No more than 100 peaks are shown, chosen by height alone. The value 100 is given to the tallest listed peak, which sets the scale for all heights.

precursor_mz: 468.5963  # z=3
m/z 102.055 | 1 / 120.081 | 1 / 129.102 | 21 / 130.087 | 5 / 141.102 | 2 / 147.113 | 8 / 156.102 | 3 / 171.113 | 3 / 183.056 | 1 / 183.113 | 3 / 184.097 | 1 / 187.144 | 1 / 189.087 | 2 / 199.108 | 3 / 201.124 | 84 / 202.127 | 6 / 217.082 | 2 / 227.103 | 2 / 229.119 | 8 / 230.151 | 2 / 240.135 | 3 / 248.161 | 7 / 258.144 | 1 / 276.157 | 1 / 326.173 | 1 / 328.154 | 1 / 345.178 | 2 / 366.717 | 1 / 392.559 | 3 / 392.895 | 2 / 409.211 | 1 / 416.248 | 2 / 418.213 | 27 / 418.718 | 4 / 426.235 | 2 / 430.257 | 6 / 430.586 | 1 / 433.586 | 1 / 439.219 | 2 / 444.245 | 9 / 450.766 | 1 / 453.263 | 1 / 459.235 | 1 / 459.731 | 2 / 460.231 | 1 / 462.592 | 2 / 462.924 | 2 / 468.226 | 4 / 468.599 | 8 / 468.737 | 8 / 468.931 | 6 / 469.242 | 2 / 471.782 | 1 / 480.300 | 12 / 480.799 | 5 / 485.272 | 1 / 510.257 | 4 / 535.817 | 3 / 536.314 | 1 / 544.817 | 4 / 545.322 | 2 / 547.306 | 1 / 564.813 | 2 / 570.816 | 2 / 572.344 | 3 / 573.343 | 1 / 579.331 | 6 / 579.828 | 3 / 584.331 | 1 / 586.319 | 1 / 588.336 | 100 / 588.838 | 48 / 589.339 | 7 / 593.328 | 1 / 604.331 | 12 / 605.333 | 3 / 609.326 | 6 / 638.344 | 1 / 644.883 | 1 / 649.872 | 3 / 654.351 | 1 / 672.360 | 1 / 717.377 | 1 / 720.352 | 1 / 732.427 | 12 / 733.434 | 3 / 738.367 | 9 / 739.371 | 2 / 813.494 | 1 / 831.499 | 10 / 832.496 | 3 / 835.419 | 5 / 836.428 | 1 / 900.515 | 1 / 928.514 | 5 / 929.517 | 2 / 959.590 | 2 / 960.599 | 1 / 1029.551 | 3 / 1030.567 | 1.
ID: DISEKVKGEGITK (prob. 99%)
Chemical formula: C60H106N16O22; Theoretical neutral mass: 1402.7668 Da; Precursor error: +0.2 ppm; Intensity explained: 76%; Backbone bonds with an ion: 10 of 12; Source protein: Precorrin-4 C11-methyltransferase (cbiF, Q6LWP7); Position in protein: 208-220; Precursor neutral mass: 1402.767 Da
Identified fragments: 147.113 -> y1; 248.161 -> y2; 547.306 -> y5; 604.331 -> y6; 732.427 -> y7; 366.717 -> y7++; 831.499 -> y8; 416.248 -> y8++; 959.590 -> y9; 480.300 -> y9++; 544.817 -> y10++; 588.336 -> y11++; 392.559 -> y11+++; 644.883 -> y12++; 430.257 -> y12+++; 229.119 -> b2; 672.360 -> b6; 129.102 -> y1-H2O; 130.087 -> y1-NH3; 230.151 -> y2-H2O; 586.319 -> y6-H2O; 471.782 -> y9-NH3++; 535.817 -> y10-H2O++; 579.331 -> y11-H2O++; 654.351 -> b6-H2O; 201.124 -> a2; 462.592 -> parent-H2O+++; 462.924 -> parent-NH3+++; 468.599 -> parent+++; 171.113 -> internal GI; 189.087 -> internal SE-CO; 217.082 -> internal SE; 240.135 -> internal EK-H2O; 258.144 -> internal EK; 345.178 -> internal SEK; 444.245 -> internal SEKV; 102.055 -> imm E; 202.127 -> a2 13C; 392.895 -> y11+++ 13C; 468.931 -> parent+++ 13C; 480.799 -> y9++ 13C; 536.314 -> y10-H2O++ 13C; 545.322 -> y10++ 13C; 579.828 -> y11-H2O++ 13C; 588.838 -> y11++ 13C; 589.339 -> y11++ 13C2; 605.333 -> y6 13C; 733.434 -> y7 13C; 832.496 -> y8 13C; 960.599 -> y9 13C
Likely also present: TPEVAYEK/2 at m/z 468.74, with 199.108 -> b2; 276.157 -> y2; 439.219 -> y3; 510.257 -> y4; 609.326 -> y5; 738.367 -> y6; 835.419 -> y7

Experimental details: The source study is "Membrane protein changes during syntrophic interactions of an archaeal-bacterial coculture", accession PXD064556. The study covers Nitratidesulfovibrio vulgaris str. Hildenborough and Methanococcus maripaludis S2. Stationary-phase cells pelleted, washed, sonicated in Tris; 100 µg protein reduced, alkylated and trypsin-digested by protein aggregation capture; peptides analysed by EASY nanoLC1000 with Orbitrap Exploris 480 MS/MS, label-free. Experimental condition: treatment: monoculture; material: whole cells; medium: CCMA medium, anaerobic, 37 °C; time: stationary phase. The sample was digested using trypsin. Mass spectrometer Orbitrap Exploris 480, fragmentation HCD.